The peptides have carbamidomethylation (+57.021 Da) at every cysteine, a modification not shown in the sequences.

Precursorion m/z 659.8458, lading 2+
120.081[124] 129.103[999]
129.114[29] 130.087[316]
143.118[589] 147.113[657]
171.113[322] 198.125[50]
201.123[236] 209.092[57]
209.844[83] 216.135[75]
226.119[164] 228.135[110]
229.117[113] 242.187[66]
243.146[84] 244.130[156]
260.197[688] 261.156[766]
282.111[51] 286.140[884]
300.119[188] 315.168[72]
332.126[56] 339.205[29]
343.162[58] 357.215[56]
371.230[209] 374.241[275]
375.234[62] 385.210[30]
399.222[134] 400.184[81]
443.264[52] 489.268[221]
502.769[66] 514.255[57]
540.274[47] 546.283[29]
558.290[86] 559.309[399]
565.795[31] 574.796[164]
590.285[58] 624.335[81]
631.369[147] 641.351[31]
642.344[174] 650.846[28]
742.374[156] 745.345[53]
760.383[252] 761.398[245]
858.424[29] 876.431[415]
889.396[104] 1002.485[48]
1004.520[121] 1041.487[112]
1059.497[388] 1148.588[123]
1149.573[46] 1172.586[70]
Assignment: GLGSKDTTPSDIK [firm, 99%]
PTMs: none
Precursor error: -0.4 ppm
Share of listed intensity explained: 74%
Bond coverage: 8 of 12
Source protein: Pyruvate:ferredoxin oxidoreductase (pfo, Q183B6)
Protein's organism: Clostridioides difficile
Measured neutral mass: 1317.677 Da
Specificity: one end was not made by the enzyme
Identified fragments: 129.103 (y1-H2O+), 286.140 (int TPS), 260.197 (y2+), 147.113 (y1+), 143.118 (a2+), 876.431 (y8+), 559.309 (y5+), 1059.497 (b11+), 171.113 (b2+), 130.087 (y1-NH3+), 760.383 (b8+), 761.398 (y7+), 201.123 (int DI-CO), 300.119 (int PSD), 642.344 (y6-H2O+), 574.796 (y11++), 742.374 (b8-H2O+), 244.130 (int KD), 1148.588 (y11+), 1004.520 (y9+), 229.117 (int DI), 1041.487 (b11-H2O+), 228.135 (b3+), 558.290 (b6+), 216.135 (int SK), 315.168 (b4+), 1172.586 (b12+), 502.769 (y9++), 242.187 (y2-H2O+), 357.215 (y3-H2O+), 443.264 (b5+), 282.111 (int PSD-H2O), 198.125 (int SK-H2O), 540.274 (b6-H2O+), 565.795 (y11-H2O++), 858.424 (y8-H2O+), 546.283 (y10++), 650.846 (precursor-H2O++)

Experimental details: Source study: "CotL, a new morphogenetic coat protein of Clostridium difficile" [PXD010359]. The origin of the sample is Clostridioides difficile 630. Spore protein pellets in 8 M urea/100 mM NH4HCO3, sonicated, reduced (TCEP), alkylated (iodoacetamide), digested with Lys-C then trypsin, C18 desalted; nLC-1000 coupled to Q Exactive HF, DDA. Recorded for this sample: strain: 630; material: spores; extract: total spore proteins, urea 8 M. The digesting enzyme was trypsin. Spectra were recorded on Q Exactive HF using HCD fragmentation.